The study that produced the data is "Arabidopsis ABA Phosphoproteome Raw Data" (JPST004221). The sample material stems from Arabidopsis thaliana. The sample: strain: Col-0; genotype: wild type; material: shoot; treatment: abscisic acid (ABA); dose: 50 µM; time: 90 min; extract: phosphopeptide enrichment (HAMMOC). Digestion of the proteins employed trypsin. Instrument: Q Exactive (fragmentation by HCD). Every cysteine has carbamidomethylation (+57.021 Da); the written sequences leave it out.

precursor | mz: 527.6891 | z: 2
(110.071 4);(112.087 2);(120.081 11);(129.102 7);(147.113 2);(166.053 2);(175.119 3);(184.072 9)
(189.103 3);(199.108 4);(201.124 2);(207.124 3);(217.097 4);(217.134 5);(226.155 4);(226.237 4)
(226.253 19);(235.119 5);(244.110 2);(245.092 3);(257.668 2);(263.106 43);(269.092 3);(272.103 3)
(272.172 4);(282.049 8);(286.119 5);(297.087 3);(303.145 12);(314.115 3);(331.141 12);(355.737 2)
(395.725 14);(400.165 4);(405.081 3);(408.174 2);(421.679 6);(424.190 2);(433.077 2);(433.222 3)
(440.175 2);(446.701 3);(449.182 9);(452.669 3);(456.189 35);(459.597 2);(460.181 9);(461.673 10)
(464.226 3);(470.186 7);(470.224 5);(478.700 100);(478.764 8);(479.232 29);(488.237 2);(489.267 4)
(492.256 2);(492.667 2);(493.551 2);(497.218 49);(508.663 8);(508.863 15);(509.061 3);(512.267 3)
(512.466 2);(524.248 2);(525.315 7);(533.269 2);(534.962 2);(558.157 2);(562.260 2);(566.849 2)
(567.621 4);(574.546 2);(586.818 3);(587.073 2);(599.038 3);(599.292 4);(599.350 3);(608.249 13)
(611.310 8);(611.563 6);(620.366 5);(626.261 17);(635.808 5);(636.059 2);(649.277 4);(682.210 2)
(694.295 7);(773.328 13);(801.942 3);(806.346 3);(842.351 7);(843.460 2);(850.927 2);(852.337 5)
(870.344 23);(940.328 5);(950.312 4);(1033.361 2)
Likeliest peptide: NS(+79.97)FEPHPM(+15.99) - 99%
Monoisotopic mass: 1053.3627 Da; Precursor mass error: +0.9 ppm; Bond coverage: 7 of 7; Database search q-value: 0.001; Measured neutral mass: 1053.364 Da; Specificity: one end was not made by the enzyme; Residues the ladder does not order: none
Interpreted peaks: 110.07 -> imm. H, 120.08 -> imm. F, 166.05 -> y1, 184.07 -> b2-H3PO4, 199.11 -> y2-CH4SO, 207.12 -> int PH-CO, 235.12 -> int PH, 263.11 -> y2, 282.05 -> b2, 331.14 -> b3-H3PO4, 400.17 -> y3, 421.68 -> y7-H3PO4++, 433.22 -> y4-CH4SO, 460.18 -> b4-H3PO4, 478.70 -> parent-H3PO4++, 497.22 -> y4, 558.16 -> b4, 562.26 -> y5-CH4SO, 608.25 -> y5-H2O, 626.26 -> y5, 694.30 -> b6-H3PO4, 773.33 -> y6, 842.35 -> y7-H3PO4, 940.33 -> y7